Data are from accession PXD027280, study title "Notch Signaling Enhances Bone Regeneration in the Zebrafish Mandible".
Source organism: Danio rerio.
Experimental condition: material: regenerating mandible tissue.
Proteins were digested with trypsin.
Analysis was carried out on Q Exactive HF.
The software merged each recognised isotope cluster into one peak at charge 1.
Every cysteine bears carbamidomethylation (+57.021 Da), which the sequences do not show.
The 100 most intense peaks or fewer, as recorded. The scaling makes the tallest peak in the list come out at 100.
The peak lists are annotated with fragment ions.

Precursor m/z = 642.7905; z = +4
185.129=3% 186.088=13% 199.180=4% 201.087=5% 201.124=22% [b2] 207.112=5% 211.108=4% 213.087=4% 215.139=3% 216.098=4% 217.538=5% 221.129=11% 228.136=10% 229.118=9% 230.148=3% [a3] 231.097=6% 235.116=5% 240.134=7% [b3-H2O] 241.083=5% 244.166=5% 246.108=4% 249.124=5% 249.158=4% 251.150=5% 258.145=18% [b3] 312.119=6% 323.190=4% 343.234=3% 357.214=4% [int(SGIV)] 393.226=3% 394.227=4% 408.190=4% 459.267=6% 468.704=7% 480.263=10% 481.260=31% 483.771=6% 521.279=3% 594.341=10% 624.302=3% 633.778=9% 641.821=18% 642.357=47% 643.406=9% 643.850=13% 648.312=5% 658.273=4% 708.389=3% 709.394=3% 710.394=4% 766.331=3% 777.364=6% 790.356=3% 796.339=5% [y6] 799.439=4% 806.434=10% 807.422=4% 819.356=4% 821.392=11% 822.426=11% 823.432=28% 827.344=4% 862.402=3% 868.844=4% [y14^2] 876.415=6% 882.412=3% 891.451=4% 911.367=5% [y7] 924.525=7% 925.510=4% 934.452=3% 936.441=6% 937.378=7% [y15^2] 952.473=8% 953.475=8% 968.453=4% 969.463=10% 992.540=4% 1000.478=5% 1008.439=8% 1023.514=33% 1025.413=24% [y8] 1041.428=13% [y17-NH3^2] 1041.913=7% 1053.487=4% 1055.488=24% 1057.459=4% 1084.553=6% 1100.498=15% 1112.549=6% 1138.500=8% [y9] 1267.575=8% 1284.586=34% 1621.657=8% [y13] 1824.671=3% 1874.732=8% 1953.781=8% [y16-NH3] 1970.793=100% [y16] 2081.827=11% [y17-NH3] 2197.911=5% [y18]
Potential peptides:
#1 LSGIVQPHDGECHINDQNEYDK - 0.99
Modifications: only the fixed ones; Precursor mass error: -0.7 ppm; Matched intensity: 27%; Bonds covered: 11 of 21; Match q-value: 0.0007; Protein match: Integrin beta (itgb3a, Q3LTM4); Residues: 285-306; Observed mass: 2567.133 Da; Stretches of unproven order: L1-S2, V5-Q6, G10-H13, Q17-K22